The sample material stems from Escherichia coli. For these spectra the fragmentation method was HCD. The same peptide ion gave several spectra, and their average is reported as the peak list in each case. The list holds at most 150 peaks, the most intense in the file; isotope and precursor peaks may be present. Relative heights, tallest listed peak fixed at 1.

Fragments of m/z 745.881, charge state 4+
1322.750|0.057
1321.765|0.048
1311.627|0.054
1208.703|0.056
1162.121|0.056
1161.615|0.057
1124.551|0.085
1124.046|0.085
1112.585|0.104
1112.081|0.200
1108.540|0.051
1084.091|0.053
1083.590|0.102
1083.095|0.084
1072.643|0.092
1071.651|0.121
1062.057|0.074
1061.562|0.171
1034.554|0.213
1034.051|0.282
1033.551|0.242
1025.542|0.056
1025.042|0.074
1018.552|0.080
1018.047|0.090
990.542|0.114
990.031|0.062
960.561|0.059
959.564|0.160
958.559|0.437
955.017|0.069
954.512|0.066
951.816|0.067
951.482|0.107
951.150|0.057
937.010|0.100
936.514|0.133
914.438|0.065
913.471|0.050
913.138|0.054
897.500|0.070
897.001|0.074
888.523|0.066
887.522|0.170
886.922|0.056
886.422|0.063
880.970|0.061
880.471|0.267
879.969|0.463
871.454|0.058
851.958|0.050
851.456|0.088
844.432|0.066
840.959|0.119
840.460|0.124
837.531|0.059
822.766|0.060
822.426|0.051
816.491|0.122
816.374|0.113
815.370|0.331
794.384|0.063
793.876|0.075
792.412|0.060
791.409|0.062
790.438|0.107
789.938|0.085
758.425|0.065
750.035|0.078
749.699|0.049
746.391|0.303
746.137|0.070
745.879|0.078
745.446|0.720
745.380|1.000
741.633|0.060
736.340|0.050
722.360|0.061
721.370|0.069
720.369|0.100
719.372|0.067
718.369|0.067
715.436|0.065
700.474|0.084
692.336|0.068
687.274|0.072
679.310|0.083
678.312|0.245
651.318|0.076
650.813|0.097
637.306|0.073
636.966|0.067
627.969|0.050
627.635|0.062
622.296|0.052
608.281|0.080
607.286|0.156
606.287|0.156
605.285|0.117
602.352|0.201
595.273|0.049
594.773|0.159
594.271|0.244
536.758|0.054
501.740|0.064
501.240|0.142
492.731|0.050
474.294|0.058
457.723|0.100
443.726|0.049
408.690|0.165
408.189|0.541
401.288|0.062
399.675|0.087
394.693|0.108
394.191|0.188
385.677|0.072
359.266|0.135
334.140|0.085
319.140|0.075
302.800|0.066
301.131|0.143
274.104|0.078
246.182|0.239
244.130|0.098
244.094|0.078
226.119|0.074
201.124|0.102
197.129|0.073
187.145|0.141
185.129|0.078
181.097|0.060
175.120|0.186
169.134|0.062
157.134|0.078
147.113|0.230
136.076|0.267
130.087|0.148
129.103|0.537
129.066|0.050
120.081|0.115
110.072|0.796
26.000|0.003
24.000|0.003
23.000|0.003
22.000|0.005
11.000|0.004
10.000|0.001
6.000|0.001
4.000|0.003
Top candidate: KDGVDYHVSADLTGQAN[+0.9840]HLAATIGADIVK, probability 99%
Modified residues: deamidation on N17
Monoisotopic mass: 2979.4938 Da
Share of listed intensity explained: 44%
Cleavages seen: 20 of 28
Order not shown by the fragments: K1-D2, G3-Y6, T13-Q15, A16-N17, G24-A25
Peak annotations: 110.07 imm H, 408.19 b7++, 129.10 y1-H2O, 958.56 y10, 815.37 b7, 136.08 imm Y, 678.31 b6, 594.27 b11++, 246.18 y2, 147.11 y1, 602.35 y6, 887.52 y9, 408.69 b7++ iso1, 959.56 y10 iso1, 594.77 b11++ iso1, 130.09 y1-NH3, 301.13 int. YH, 501.24 b9++, 359.27 y3, 816.49 y8, 1071.65 y11, 816.37 b7 iso1, 457.72 b8++, 244.13 b2, 650.81 b12++, 1072.64 y11 iso1, 399.68 b7-NH3++, 679.31 b6 iso1, 157.13 int. LA-CO, 244.09 int. GAD, 185.13 int. LA, 745.88 precursor++++, 274.10 int. SAD, 651.32 b12++ iso1, 793.88 b15++, 1025.04 y21-H2O++, 226.12 b2-H2O, 746.14 precursor++++ iso1, 692.34 b13-H2O++, 888.52 y9 iso1, 715.44 y7, 914.44 b8, 501.74 b9++ iso1, 794.38 b15++ iso1, 741.63 precursor-NH3++++, 960.56 y10 iso2, 474.29 y4, 1025.54 y21-H2O++ iso1, 1208.70 y12, 913.14 y27+++, 1311.63 b26++, 536.76 b10++, 129.07 int. GA, 913.47 y27+++ iso1, 492.73 b9-NH3++, 595.27 b11++ iso2